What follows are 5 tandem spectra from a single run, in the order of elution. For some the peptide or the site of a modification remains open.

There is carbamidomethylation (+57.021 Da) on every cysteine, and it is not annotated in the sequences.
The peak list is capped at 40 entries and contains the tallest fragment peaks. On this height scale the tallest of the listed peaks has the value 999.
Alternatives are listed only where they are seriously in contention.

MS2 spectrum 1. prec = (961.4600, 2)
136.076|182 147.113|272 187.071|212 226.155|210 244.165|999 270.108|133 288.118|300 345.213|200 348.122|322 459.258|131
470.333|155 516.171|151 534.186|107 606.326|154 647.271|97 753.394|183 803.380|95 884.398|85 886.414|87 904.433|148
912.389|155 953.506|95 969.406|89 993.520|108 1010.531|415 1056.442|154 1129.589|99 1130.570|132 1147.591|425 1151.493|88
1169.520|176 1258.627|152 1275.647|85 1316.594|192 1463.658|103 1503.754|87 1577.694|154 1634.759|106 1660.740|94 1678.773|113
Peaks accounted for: y1 +K 147.113, y2 +P 244.165, y3 +T 345.213, y4 +N 459.258, y5 +F 606.326, y6 +F 753.394, y8 +SL 953.506, y9 +G 1010.531, y10 +H 1147.591, y11 +Q 1275.647, y13 +DL 1503.754, b2 +GE 187.071, b3 +T 288.118, b5 +MD 534.186, b6 +L 647.271, b8 +QH 912.389, b9 +G 969.406, b10 +S 1056.442, b11 +L 1169.520, b12 +F 1316.594, b13 +F 1463.658, b14 +N 1577.694, b15 +T 1678.773, y2-H2O 226.155, y10-H2O 1129.589, y10-NH3 1130.570, y11-NH3 1258.627, b3-H2O 270.108, b5-H2O 516.171, b15-H2O 1660.740, a8 884.398, internal TMD 348.122
Assignment: GETMDLQHGSLFFNTPK
Confidence: confident
Lower-ranked matches: none found
Elemental formula: C85H128N22O27S | Backbone bonds with an ion: 15 of 16 | Neutral mass: 1920.905 Da

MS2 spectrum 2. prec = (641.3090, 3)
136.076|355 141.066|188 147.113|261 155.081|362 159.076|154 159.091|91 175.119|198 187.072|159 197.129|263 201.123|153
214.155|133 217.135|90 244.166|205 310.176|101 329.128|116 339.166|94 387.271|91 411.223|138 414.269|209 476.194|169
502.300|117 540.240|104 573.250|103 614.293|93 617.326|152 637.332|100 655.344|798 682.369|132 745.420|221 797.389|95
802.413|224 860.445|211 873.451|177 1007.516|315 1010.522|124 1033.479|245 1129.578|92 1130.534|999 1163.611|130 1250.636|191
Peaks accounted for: y1 +K 147.113, y2 +P 244.166, y9 1010.522, b2 +GE 187.072, y10-H2O 1129.578, b9-H2O²⁺ 476.194, a2 159.076
Assignment: GETMDLQHGSLFFNTPK
Confidence: fairly confident
Lower-ranked matches: none found
Elemental formula: C85H128N22O27S | Backbone bonds with an ion: 4 of 16 | Neutral mass: 1920.905 Da

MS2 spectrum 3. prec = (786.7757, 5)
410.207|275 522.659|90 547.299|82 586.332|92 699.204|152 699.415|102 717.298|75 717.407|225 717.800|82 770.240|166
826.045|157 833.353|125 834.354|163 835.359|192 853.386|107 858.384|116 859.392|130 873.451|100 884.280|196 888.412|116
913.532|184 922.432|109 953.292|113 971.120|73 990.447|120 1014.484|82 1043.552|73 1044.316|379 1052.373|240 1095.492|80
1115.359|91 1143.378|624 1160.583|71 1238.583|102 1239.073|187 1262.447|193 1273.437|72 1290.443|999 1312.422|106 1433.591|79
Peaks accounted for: y7 853.386, y8 +H 990.447, y12 1433.591, y12²⁺ 717.298, y15²⁺ +GPK 858.384, y16²⁺ +K 922.432, y22³⁺ 826.045, b8 873.451, y12²⁺ M+1 717.800
Assignment: AGLQNELFFTFSVSSLDTEKGPKPCADHSCESSKR
Confidence: tentative
Lower-ranked matches: none found
Neutral mass: 3928.842 Da

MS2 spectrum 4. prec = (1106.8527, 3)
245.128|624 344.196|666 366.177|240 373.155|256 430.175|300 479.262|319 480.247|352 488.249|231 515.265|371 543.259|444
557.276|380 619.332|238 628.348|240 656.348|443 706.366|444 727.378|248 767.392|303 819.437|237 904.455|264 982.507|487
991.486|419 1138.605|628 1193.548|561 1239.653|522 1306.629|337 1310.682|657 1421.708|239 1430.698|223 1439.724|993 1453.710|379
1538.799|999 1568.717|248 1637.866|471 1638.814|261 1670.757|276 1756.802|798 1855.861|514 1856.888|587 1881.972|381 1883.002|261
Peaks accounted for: y4 480.247, y7 +SSI 767.392, y8 +H 904.455, y11 +SDS 1193.548, y12 +L 1306.629, y13 +F 1453.710, y14 +D 1568.717, y16 +ST 1756.802, y17 +V 1855.861, b4 373.155, b5 +G 430.175, b6 +I 543.259, b7 +L 656.348, b8 +A 727.378, b10 +YT 991.486, b5-CH4SO 366.177, b6-CH4SO 479.262, a6 515.265, a7 628.348
Assignment: GPM[+15.9949]AGILAYTEDEVVSTDFLSDSHSSIFDAK
Confidence: confident
Lower-ranked matches: none found
Elemental formula: C145H220N34O53S | Backbone bonds with an ion: 15 of 30 | Neutral mass: 3317.536 Da
Probable co-eluting peptide: SVGSPFVVEATGVYLSLEETK/2 at m/z 1106.57, with y5 619.332, y6 706.366, y8 982.507, y10 1138.605, y11 1239.653, y12 1310.682, y13 1439.724, y14 1538.799, y15 1637.866

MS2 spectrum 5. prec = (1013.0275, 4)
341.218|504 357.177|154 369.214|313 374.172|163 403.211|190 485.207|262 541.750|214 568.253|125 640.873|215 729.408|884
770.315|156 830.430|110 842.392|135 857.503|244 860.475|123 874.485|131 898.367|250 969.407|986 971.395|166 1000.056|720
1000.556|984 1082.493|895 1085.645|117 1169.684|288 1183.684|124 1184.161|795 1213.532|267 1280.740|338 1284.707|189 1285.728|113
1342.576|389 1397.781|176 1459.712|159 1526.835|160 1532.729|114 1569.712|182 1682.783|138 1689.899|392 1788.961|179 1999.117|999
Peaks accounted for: y3 +PMR 403.211, y6 +PTK 729.408, y7 +K 857.503, y10 +QAL 1169.684, y11 +D 1284.707, y12 +L 1397.781, y13 +E 1526.835, y14 +Y 1689.899, y15 +V 1788.961, y17 +PI 1999.117, y17²⁺ 1000.056, y21²⁺ 1184.161, b5 568.253, b7 +SD 770.315, b8 +Q 898.367, b9 +A 969.407, b9²⁺ 485.207, b10 +I 1082.493, b10²⁺ 541.750, b11 +M 1213.532, b12 +E 1342.576, b14 +LN 1569.712, b15 +L 1682.783, internal LNL 341.218, internal ELN 357.177, internal LPTG 369.214, internal IME 374.172, y17²⁺ M+1 1000.556
Assignment: HLEGMSDQAIMELNLPTGIPIVYELDQALKPTKPMR
Confidence: confident
Lower-ranked matches: none found
Elemental formula: C179H294N46O54S3 | Backbone bonds with an ion: 19 of 35 | From protein: Phosphoglycerate mutase (JEQ12_008136, A0A835ZX50) | Position in protein: 196-231 | Species: Ovis aries | Neutral mass: 4048.081 Da

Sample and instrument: Origin (species): Ovis aries. Recorded for this sample: strain: hair sheep. The protease here was trypsin. Mass spectrometer used: Q Exactive Plus.